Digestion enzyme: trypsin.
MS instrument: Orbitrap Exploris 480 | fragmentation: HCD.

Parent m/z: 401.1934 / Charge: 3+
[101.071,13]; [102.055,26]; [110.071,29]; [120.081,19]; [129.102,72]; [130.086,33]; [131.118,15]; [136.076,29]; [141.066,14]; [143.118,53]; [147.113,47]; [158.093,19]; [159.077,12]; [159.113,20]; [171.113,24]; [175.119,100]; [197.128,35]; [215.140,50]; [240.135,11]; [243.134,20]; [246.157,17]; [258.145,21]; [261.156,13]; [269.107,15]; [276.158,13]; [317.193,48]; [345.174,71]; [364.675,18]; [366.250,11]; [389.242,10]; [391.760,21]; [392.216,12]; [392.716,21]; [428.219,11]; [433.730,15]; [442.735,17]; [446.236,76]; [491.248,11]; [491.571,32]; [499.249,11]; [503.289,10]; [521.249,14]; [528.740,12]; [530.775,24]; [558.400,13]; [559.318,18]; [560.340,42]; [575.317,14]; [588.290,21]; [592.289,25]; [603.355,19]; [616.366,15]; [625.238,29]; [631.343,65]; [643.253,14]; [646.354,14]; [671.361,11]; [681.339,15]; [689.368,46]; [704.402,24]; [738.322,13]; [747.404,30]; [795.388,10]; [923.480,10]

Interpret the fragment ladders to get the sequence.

The neutral mass is 1200.558 Da for the 3+ precursor at m/z 401.1934.

y ions read from the C-terminal end; the starting point is water plus a proton (19.018):
y1 175.119: +156.101 = R
y2 246.157: +71.038 = A
y3 317.193: +71.036 = A
y4 446.236: +129.043 = E
y5 559.318: +113.082 = L/I
y6 646.354: +87.036 = S
y7 747.404: +101.050 = T
From the final y ion to the full peptide (MH+): 454.16 = a gap, left open

Sequence with mass gaps: [454.16 Da]TSLEAAR. L is written for L/I.

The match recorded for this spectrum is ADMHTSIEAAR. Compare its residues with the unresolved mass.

- ADMH: calculated 454.163, observed 454.16
Whole peptide: calculated 1200.556 Da, measured 1200.558.

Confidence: 0.99
Peak annotations: 102.055 [Imm-E], 110.071 [Imm-H], 158.093 [y1-NH3], 159.077 [a2], 175.119 [y1], 246.157 [y2], 317.193 [y3], 433.730 [y8-H2O 2+], 442.735 [y8 2+], 446.236 [y4], 499.249 [y9-H2O 2+], 559.318 [y5], 625.238 [b6-H2O], 643.253 [b6], 646.354 [y6], 738.322 [b7-H2O], 747.404 [y7]